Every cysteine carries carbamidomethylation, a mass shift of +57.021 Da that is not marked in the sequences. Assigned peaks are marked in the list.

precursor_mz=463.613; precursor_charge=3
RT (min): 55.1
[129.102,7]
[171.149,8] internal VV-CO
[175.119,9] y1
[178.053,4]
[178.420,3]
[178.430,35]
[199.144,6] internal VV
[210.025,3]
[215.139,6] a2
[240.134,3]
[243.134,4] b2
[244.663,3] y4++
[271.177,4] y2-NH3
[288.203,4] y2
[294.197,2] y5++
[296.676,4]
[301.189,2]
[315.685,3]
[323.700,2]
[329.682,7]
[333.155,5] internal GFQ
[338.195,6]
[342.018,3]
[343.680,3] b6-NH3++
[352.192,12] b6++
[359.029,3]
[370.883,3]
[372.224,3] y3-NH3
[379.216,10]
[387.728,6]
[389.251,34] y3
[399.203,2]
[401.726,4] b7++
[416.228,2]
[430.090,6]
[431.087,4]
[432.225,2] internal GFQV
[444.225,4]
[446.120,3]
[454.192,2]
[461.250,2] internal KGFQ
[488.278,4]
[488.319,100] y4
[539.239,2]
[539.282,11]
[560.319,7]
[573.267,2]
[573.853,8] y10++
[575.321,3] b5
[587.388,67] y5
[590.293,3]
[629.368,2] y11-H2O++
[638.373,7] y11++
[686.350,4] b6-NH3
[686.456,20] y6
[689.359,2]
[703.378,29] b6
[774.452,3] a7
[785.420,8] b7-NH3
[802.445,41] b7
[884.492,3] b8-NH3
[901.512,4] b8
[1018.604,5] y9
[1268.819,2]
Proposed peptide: LEKGFQVVVTLR 0.99
Matched intensity: 72%
Cleavages seen: 10 of 11
Protein match: Complement C1s subcomponent (C1S, P09871)
Protein's organism: Homo sapiens
Neutral mass: 1387.817 Da
Residues whose order the peaks leave open: G4-F5

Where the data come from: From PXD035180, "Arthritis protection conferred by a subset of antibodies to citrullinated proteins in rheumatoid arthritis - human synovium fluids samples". Origin (species): Homo sapiens. Recorded for this sample: material: synovial fluid, immunoprecipitated; clinical group: rheumatoid arthritis. Cleavage enzyme: trypsin. Instrument: Orbitrap Fusion Lumos; fragmentation: HCD.